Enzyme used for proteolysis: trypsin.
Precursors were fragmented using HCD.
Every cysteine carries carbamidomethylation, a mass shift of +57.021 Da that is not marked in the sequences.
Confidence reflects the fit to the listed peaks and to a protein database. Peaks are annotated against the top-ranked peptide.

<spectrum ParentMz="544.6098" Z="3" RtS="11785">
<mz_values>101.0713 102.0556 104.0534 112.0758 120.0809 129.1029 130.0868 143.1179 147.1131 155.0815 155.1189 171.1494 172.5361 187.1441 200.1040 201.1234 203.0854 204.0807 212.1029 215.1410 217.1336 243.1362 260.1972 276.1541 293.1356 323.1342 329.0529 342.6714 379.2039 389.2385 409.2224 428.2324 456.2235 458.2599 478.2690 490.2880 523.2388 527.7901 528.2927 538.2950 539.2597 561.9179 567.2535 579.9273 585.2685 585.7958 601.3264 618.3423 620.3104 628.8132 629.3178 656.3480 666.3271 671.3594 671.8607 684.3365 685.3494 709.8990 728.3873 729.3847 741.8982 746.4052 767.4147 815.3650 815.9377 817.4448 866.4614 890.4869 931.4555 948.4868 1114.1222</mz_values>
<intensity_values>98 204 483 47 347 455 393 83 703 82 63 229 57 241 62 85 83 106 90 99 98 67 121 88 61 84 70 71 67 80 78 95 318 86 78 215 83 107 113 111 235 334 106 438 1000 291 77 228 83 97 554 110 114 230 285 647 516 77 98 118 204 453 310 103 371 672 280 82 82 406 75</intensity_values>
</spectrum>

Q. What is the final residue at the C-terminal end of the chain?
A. Residue: lysine (K).

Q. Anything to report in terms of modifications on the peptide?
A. No modification to report.

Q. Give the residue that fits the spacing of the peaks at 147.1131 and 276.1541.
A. The spacing comes out at 129.0410. That corresponds to glutamate (E), residue mass 129.0426.

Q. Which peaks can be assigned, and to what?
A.
Imm-Q 101.0713
Imm-E 102.0556
Imm-M 104.0534
Imm-F 120.0809
y1-H2O 129.1029
y1-NH3 130.0868
y1 147.1131
b2 155.0815
internal-TL-CO 187.1441
internal-AQ 200.1040
internal-MA 203.0854
b3 212.1029
internal-TL 215.1410
internal-LE 243.1362
y2 276.1541
y3 389.2385
y7²⁺ 409.2224
a5 428.2324
b5 456.2235
y4 490.2880
b6-H2O 567.2535
b6 585.2685
y5-NH3 601.3264
y5 618.3423
b7-H2O 666.3271
b7 684.3365
y6-H2O 728.3873
y6-NH3 729.3847
y6 746.4052
b8 815.3650
y7 817.4448
y8-NH3 931.4555
y8 948.4868

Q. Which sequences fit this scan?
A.
#1 PGGPFEVMAQQTLEK - very high, 99%

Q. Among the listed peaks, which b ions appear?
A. b2, b3, b5, b6, b7 and b8.